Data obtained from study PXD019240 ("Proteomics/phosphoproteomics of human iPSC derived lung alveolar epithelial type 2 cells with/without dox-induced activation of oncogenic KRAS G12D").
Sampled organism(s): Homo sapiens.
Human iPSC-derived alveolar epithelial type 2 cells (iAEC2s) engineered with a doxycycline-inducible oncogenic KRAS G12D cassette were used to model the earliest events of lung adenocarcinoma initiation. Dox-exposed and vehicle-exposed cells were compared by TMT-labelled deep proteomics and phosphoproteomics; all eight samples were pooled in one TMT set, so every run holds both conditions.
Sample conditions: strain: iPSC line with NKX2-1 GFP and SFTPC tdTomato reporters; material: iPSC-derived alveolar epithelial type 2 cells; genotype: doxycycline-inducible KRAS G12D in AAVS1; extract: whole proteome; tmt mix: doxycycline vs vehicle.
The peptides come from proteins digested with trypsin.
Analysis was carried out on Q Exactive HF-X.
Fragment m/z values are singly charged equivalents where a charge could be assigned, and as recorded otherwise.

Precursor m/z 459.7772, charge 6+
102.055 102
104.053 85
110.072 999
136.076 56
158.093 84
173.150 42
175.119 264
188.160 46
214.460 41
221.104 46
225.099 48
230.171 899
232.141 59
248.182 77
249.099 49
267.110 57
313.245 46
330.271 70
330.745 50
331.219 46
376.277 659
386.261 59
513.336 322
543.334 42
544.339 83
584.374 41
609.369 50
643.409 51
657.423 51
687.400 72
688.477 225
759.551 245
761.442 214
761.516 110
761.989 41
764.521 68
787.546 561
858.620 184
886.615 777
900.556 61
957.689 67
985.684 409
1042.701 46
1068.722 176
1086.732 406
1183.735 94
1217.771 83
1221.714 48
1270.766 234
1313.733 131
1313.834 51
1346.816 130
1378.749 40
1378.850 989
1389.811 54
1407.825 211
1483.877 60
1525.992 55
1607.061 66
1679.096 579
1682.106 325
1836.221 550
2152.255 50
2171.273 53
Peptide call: [TMT6plex]-TK[TMT6plex]VVVTMEHSAK[TMT6plex]GNAHK[TMT6plex] (prob. 99%)
Elemental formula: C110[13C]16H213N29[15N]4O32S; Theoretical neutral mass: 2752.6193 Da; Backbone bonds with an ion: 13 of 16; Taxon: Homo sapiens; Measured neutral mass: 2752.620 Da
What each peak is: 102.055 immonium E; 104.053 immonium M; 110.072 immonium H; 225.099 int HS; 230.171 whole tag; 249.099 int EH-18; 267.110 int EH; 331.219 b1; 376.277 y1; 513.336 y2; 584.374 y3; 688.477 b2; 759.551 a3; 787.546 b3; 858.620 a4; 886.615 b4; 957.689 a5; 985.684 b5; 1068.722 b6-18; 1086.732 b6; 1183.735 y7; 1217.771 b7; 1270.766 y8; 1346.816 b8; 1389.811 y9-18; 1407.825 y9; 1483.877 b9; 2152.255 b14-18